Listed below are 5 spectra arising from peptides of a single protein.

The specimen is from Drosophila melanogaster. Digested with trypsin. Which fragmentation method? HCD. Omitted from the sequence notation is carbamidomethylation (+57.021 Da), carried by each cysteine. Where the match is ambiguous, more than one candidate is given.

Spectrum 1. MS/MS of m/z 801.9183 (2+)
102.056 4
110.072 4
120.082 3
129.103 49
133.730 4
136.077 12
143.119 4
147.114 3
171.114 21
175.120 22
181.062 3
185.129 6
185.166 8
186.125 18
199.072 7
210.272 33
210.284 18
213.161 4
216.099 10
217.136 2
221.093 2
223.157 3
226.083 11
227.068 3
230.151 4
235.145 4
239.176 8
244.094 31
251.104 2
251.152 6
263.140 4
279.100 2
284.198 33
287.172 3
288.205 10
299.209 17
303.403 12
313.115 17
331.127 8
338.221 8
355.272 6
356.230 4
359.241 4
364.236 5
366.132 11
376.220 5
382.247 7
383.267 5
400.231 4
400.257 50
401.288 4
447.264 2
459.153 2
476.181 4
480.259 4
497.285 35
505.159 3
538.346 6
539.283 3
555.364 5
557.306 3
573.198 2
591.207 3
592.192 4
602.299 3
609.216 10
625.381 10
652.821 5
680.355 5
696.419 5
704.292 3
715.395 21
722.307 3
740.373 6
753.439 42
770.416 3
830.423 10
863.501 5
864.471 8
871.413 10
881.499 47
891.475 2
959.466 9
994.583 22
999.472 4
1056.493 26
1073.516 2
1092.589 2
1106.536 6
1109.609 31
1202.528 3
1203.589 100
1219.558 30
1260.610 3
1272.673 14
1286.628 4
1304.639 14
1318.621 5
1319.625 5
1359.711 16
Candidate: LGKTPFEDCPVALR
Estimated confidence: 90%
Peak labels:
175.120	y(1)
288.205	y(2)
359.241	y(3)
555.364	y(5)
715.395	y(6)
830.423	y(7)
959.466	y(8)
1106.536	y(9)
1203.589	y(10)
602.299	y(10)++
1304.639	y(11)
652.821	y(11)++
171.114	b(2)
299.209	b(3)
400.257	b(4)
1286.628	y(11)-H2O
382.247	b(4)-H2O
143.119	a(2)
284.198	VAL internal
287.172	GKT internal
102.056	imm(E)
120.082	imm(F)
Further peaks fit a co-eluting peptide: NESYDIQGASHLLR, 2+, precursor 801.90. Ions: b(2) 244.094, b(3) 331.127, y(3) 401.288, y(4) 538.346, b(5) 609.216, y(5) 625.381, y(6) 696.419, b(6) 722.307, y(7) 753.439, y(8) 881.499, y(9) 994.583, y(10) 1109.609, y(11) 1272.673, y(12) 1359.711

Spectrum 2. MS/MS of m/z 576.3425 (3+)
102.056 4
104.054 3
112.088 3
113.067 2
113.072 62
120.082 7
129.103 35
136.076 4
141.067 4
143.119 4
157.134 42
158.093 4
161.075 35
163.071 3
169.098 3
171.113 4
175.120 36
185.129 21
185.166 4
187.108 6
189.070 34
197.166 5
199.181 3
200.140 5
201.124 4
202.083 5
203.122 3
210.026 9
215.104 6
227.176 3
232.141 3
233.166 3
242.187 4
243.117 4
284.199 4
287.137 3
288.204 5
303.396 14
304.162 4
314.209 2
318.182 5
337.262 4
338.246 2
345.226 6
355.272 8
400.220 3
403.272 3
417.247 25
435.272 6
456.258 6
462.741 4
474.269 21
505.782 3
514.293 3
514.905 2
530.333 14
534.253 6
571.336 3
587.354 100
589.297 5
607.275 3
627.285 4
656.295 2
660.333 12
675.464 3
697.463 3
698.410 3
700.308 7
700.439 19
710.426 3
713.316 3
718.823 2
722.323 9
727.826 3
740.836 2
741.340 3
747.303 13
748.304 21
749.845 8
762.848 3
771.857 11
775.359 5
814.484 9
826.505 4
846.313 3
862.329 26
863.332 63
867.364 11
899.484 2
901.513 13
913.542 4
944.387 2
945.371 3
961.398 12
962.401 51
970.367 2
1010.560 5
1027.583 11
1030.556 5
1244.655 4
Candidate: KLIKDVESNLGLLER
Estimated confidence: 99%
Peak labels:
175.120	y(1)
304.162	y(2)
417.247	y(3)
530.333	y(4)
587.354	y(5)
700.439	y(6)
814.484	y(7)
901.513	y(8)
1030.556	y(9)
1244.655	y(11)
242.187	b(2)
355.272	b(3)
697.463	b(6)
826.505	b(7)
913.542	b(8)
1027.583	b(9)
514.293	b(9)++
158.093	y(1)-NH3
287.137	y(2)-NH3
400.220	y(3)-NH3
337.262	b(3)-H2O
338.246	b(3)-NH3
1010.560	b(9)-NH3
505.782	b(9)-NH3++
284.199	LGL internal
102.056	imm(E)
112.088	imm(R-NH3)

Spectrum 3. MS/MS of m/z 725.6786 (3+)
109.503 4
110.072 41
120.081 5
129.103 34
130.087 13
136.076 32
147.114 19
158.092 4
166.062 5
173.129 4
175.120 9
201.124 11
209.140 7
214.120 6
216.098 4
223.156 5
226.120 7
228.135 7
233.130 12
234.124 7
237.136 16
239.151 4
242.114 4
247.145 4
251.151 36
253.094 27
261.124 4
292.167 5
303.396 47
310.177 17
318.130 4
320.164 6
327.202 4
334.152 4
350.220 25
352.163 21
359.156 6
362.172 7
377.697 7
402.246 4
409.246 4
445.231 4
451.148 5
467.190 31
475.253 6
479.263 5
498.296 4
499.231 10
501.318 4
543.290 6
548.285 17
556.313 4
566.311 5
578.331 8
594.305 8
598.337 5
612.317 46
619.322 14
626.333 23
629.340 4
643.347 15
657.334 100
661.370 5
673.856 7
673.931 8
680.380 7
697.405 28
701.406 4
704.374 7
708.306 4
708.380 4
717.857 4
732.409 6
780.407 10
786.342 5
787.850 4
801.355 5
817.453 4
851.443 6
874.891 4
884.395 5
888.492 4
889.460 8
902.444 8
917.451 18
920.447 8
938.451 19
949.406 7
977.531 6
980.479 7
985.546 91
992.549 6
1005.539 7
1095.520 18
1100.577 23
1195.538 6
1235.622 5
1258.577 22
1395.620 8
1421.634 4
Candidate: VRDATNPYYDEAHSFVYK
Estimated confidence: 99%
Peak labels:
147.114	y(1)
310.177	y(2)
409.246	y(3)
556.313	y(4)
643.347	y(5)
780.407	y(6)
851.443	y(7)
980.479	y(8)
1095.520	y(9)
1258.577	y(10)
1421.634	y(11)
543.290	b(5)
657.334	b(6)
377.697	b(7)++
917.451	b(8)
1195.538	b(10)
1395.620	b(12)
129.103	y(1)-H2O
130.087	y(1)-NH3
292.167	y(2)-H2O
239.151	b(2)-NH3
320.164	b(6)-H2O++
801.355	b(14)-H2O++
874.891	b(15)-H2O++
629.340	a(6)
889.460	a(8)
110.072	imm(H)
120.081	imm(F)
136.076	imm(Y)

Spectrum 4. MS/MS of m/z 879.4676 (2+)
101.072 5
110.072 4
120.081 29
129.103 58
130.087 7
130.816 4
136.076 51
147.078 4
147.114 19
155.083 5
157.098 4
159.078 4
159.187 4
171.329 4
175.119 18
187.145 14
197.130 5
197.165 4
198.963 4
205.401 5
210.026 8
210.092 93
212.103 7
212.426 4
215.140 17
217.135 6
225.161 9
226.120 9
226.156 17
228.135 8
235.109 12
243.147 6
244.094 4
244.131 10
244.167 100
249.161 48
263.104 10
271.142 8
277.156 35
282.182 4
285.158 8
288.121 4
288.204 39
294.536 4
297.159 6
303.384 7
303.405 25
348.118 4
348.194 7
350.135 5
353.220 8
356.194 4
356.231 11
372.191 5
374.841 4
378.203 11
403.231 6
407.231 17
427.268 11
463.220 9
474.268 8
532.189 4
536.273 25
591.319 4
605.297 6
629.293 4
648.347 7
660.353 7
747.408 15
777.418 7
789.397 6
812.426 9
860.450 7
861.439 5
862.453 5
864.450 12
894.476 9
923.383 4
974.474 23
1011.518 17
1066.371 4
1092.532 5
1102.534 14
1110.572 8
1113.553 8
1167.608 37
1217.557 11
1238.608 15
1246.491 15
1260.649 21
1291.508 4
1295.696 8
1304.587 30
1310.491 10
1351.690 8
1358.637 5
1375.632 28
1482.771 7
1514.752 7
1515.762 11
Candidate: YLADKGVFSEQLYPK
Estimated confidence: 99%
Peak labels:
147.114	y(1)
244.167	y(2)
407.231	y(3)
777.418	y(6)
864.450	y(7)
1011.518	y(8)
1167.608	y(10)
1295.696	y(11)
277.156	b(2)
348.194	b(3)
463.220	b(4)
591.319	b(5)
747.408	b(7)
894.476	b(8)
1238.608	b(11)
1351.690	b(12)
1514.752	b(13)
129.103	y(1)-H2O
130.087	y(1)-NH3
226.156	y(2)-H2O
1092.532	b(10)-H2O
249.161	a(2)
372.191	ADKG internal
101.072	imm(Q)
120.081	imm(F)
136.076	imm(Y)
1515.762	b(13) isotope
Further peaks fit a co-eluting peptide: GVGGLASDQGQEWADIR, 2+, precursor 879.93. Ions: b(2) 157.098, y(1) 175.119, b(4) 271.142, y(2) 288.204, y(3) 403.231, y(4) 474.268, y(5) 660.353, y(6) 789.397, y(8) 974.474, y(9) 1102.534, y(10) 1217.557, y(11) 1304.587, y(12) 1375.632

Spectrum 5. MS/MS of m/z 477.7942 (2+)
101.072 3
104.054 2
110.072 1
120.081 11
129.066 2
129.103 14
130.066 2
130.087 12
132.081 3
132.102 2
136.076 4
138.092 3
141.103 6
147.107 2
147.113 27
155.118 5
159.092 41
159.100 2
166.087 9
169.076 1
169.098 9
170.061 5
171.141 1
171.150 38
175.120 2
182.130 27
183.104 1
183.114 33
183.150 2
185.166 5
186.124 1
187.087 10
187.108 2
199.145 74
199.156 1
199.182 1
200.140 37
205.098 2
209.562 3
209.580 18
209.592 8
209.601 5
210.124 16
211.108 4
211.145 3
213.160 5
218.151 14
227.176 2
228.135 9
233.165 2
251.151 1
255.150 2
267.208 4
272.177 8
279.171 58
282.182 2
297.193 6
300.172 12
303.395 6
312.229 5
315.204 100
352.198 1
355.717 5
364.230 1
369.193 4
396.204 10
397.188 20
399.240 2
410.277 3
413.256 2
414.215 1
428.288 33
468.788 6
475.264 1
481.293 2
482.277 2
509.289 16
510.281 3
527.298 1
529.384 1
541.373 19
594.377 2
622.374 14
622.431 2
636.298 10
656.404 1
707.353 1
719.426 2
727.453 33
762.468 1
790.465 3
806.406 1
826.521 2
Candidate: QVWLLPAK
Estimated confidence: 99%
Peak labels:
147.113	y(1)
218.151	y(2)
315.204	y(3)
428.288	y(4)
541.373	y(5)
727.453	y(6)
364.230	y(6)++
826.521	y(7)
228.135	b(2)
414.215	b(3)
527.298	b(4)
129.103	y(1)-H2O
130.087	y(1)-NH3
297.193	y(3)-H2O
410.277	y(4)-H2O
355.717	y(6)-NH3++
210.124	b(2)-H2O
211.108	b(2)-NH3
396.204	b(3)-H2O
397.188	b(3)-NH3
509.289	b(4)-H2O
622.374	b(5)-H2O
719.426	b(6)-H2O
790.465	b(7)-H2O
101.072	a(1)
200.140	a(2)
468.788	precursor-H2O++
141.103	PA-CO internal
169.098	PA internal
183.150	LP-CO internal
199.182	LL-CO internal
211.145	LP internal
227.176	LL internal
272.177	WL-CO internal
282.182	LPA internal
300.172	WL internal
399.240	VWL internal
413.256	WLL internal
159.092	imm(W)

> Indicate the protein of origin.
Glutathione S transferase T1 (GstT1, Q7K0B6).

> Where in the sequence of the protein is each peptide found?
LGKTPFEDCPVALR (25-38), YLADKGVFSEQLYPK (75-89), QVWLLPAK (118-125), KLIKDVESNLGLLER (138-152), VRDATNPYYDEAHSFVYK (201-218).

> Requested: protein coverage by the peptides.
Coverage 31% (70/228 residues).